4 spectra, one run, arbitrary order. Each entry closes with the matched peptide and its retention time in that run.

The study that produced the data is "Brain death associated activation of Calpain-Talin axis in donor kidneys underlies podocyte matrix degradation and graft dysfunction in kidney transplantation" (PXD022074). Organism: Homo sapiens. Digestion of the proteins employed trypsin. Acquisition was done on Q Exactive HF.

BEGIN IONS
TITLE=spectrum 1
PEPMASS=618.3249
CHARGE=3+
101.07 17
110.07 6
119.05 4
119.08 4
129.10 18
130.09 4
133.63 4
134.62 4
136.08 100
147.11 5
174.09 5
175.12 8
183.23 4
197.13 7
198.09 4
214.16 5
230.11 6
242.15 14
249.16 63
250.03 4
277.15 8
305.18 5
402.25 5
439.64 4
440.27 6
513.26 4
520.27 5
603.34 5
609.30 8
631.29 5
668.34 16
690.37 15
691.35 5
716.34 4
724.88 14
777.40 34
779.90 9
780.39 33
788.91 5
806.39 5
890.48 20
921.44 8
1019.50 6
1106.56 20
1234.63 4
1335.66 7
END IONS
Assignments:
147.11 y1
440.27 y3
603.34 y4
690.37 y5
777.40 y6
890.48 y7
1106.56 y9
1234.63 y10
1335.66 y11
668.34 y11^2+
724.88 y12^2+
788.91 y13^2+
277.15 b2
129.10 y1-18
130.09 y1-17
609.30 y10-17^2+
779.90 y13-18^2+
780.39 y13-17^2+
249.16 a2
214.16 int. LQ-28
230.11 int. TQ
242.15 int. LQ
101.07 immonium Q
110.07 immonium H
136.08 immonium Y
Ranked matches:
1. YLQLTQSELSSYHRK 99%
Eluted at 38.6 min

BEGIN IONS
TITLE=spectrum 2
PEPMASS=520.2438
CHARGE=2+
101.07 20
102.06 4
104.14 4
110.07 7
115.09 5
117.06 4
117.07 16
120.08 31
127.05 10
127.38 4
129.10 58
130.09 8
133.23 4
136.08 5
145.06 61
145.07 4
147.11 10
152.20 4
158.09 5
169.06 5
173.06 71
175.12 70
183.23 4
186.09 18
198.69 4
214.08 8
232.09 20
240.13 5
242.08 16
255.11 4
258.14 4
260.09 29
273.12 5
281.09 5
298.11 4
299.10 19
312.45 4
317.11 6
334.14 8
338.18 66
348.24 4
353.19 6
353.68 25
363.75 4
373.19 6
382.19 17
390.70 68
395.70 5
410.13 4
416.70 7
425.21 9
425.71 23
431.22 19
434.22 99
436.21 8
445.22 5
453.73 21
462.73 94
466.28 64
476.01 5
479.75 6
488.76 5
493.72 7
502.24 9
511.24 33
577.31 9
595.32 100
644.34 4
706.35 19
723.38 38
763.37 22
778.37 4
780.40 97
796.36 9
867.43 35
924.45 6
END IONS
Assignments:
175.12 y1
338.18 y2
466.28 y3
595.32 y4
723.38 y5
780.40 y6
390.70 y6^2+
867.43 y7
434.22 y7^2+
924.45 y8
462.73 y8^2+
173.06 b2
260.09 b3
317.11 b4
158.09 y1-17
577.31 y4-18
706.35 y5-17
353.19 y5-18^2+
353.68 y5-17^2+
763.37 y6-17
382.19 y6-17^2+
425.21 y7-18^2+
425.71 y7-17^2+
453.73 y8-18^2+
242.08 b3-18
299.10 b4-18
145.06 a2
232.09 a3
511.24 parent-18^2+
186.09 int. GQ
240.13 int. EK-18
258.14 int. EK
101.07 immonium Q
102.06 immonium E
136.08 immonium Y
Ranked matches:
1. DGSGQEKYR 99%
Eluted at 19.0 min

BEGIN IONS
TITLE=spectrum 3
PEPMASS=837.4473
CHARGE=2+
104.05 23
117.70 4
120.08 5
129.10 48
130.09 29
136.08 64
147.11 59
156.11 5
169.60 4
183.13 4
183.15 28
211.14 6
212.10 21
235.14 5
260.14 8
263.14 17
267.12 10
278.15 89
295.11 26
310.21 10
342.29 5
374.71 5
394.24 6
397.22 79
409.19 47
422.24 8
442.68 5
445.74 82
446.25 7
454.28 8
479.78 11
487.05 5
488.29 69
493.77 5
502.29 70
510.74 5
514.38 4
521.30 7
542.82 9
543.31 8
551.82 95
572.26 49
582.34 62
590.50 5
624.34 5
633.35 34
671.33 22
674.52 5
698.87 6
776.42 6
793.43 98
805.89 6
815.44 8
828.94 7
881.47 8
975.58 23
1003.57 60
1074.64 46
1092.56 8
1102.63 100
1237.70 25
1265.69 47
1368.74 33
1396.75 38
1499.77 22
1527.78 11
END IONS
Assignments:
147.11 y1
278.15 y2
409.19 y3
572.26 y4
671.33 y5
881.47 y7
1092.56 y9
454.28 b4
582.34 b5
793.43 b7
397.22 b7^2+
445.74 b8^2+
1003.57 b9
502.29 b9^2+
1102.63 b10
551.82 b10^2+
1265.69 b11
633.35 b11^2+
1396.75 b12
1527.78 b13
129.10 y1-18
130.09 y1-17
260.14 y2-18
1499.77 y13-18
493.77 b9-17^2+
542.82 b10-18^2+
543.31 b10-17^2+
624.34 b11-18^2+
975.58 a9
1074.64 a10
1237.70 a11
1368.74 a12
183.15 int. PI-28
211.14 int. PI
212.10 int. PN
235.14 int. VY-28
263.14 int. VY
267.12 int. YM-28
295.11 int. YM
310.21 int. PIV
422.24 int. PVQP
104.05 immonium M
136.08 immonium Y
Ranked matches:
1. RTPVQPNPIVYMMK 99%
Eluted at 49.4 min

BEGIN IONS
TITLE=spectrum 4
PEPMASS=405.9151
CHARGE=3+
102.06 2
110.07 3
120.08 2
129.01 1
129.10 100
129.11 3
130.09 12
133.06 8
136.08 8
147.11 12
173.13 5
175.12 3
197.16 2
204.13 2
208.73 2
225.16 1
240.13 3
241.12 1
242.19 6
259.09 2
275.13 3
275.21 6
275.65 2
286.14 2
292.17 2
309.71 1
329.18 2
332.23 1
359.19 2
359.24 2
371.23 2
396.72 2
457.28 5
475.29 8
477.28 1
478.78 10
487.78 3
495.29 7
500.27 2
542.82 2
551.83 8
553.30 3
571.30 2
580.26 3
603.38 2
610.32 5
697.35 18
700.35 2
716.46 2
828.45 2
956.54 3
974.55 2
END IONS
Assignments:
147.11 y1
716.46 y6
974.55 y8
487.78 y8^2+
242.19 b2
371.23 b3
500.27 b4
956.54 b8
478.78 b8^2+
129.10 y1-18
130.09 y1-17
225.16 b2-17
102.06 immonium E
Ranked matches:
1. KLEESKQLLK 98%
Probable co-eluting peptide: LSDYKGK (2+, m/z 405.72): y2 204.13, y3 332.23, y4 495.29, y5 610.32, y6 697.35
Eluted at 20.6 min